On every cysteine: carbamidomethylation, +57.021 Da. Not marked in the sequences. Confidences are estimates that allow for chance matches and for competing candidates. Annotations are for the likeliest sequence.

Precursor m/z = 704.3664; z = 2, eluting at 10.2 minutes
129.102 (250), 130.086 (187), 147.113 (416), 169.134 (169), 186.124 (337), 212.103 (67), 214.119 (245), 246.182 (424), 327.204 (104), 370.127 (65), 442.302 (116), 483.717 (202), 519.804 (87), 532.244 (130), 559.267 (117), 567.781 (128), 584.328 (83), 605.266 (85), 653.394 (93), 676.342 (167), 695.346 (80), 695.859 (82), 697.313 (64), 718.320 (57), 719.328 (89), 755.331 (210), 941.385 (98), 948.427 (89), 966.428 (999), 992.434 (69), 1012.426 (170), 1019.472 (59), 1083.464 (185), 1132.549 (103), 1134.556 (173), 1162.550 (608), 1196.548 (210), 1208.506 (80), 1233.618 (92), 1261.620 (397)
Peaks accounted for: 147.113 y1 | 246.182 y2 | 442.302 y4 | 653.394 y6 | 327.204 y6++ | 519.804 y9++ | 584.328 y10++ | 370.127 b3 | 755.331 b6 | 966.428 b8 | 483.717 b8++ | 532.244 b9++ | 1162.550 b10 | 1261.620 b11 | 129.102 y1-H2O | 130.086 y1-NH3 | 1134.556 a10 | 1233.618 a11 | 695.859 precursor-NH3++ | 212.103 int(PN)
Sequences that fit:
1. [Gln->pyro-Glu]-QEETQRPNPVVK [99%]
Mods: cyclisation to pyroglutamate on the N-terminus | Elemental formula: C60H98N18O21 | Calculated mass: 1406.7154 Da | Precursor error: +2.0 ppm | Explained intensity: 65% | Cleavages seen: 7 of 11 | Stretches of unproven order: Q1-E2, T4-R6, P7-N8

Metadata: Sample origin: Scophthalmus maximus. Experimental condition: material: liver lipid droplets; time: 48 hours post-injection; treatment: PBS injection (control). The digestion used trypsin. Which instrument and fragmentation? Q Exactive HF and HCD.